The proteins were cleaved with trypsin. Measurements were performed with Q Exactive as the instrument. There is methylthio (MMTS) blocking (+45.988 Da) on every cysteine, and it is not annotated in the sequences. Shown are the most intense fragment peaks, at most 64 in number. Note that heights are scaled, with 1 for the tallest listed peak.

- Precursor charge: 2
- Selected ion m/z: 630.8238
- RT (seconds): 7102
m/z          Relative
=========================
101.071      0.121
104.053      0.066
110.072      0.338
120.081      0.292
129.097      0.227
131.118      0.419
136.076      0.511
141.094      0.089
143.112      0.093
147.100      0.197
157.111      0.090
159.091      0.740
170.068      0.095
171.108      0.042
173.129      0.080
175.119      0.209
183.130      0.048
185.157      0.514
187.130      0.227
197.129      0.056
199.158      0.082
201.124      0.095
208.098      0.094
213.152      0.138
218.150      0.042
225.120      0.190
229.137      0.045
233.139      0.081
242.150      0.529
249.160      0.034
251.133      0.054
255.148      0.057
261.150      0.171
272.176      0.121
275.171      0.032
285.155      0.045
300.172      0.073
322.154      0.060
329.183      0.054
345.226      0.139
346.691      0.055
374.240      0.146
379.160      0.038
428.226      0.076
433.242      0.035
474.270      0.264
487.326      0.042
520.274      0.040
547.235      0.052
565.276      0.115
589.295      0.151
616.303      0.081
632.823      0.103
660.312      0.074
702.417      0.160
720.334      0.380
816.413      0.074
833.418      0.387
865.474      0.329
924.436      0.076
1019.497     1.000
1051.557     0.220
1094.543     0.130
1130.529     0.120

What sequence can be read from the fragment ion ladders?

Charge 2+ and m/z 630.8238 put the neutral mass of the precursor at 1259.633 Da.

Start at 19.018 (water plus a proton) and follow the y series from the C-terminus:
y1 175.119: +156.101 = R
y3 345.226: +170.107 = maybe A + V, or G + L/I; order not shown
y4 474.270: +129.044 = E
y5 589.295: +115.025 = D
y6 720.334: +131.039 = M
y7 833.418: +113.084 = L/I
y8 1019.497: +186.079 = W
Mass difference, last y ion to MH+: 241.14 = maybe L/I + Q; order not shown

Beginning at a proton (1.007), read the b ions from the N-terminus:
b2 242.150: +241.143 = maybe L/I + Q; order not shown
b3 428.226: +186.076 = W

These singly charged ions give only part of the sequence: [241.143]WLMDE[170.107]R. I and L are not distinguished.

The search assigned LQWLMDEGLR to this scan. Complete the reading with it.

241.143 = LQ (calculated 241.143)
170.107 = GL (calculated 170.106)
Whole peptide: calculated 1259.633 Da, measured 1259.633.

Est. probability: 99%
Fragment matches:
1019.50	y8
159.09	immonium W
242.15	b2
833.42	y7
720.33	y6
474.27	y4
175.12	y1
589.30	y5
345.23	y3
101.07	immonium Q
272.18	internal WL-CO
1130.53	y9-NH3
565.28	y9-H2O++
428.23	b3
300.17	internal WL
104.05	immonium M
Looks chimeric with: YPSLSLHGIEGAFSASGAK/3 at m/z 631.32, with y2 218.15, y3 275.17, y5 433.24, y6 520.27, y10 924.44, y12 1094.54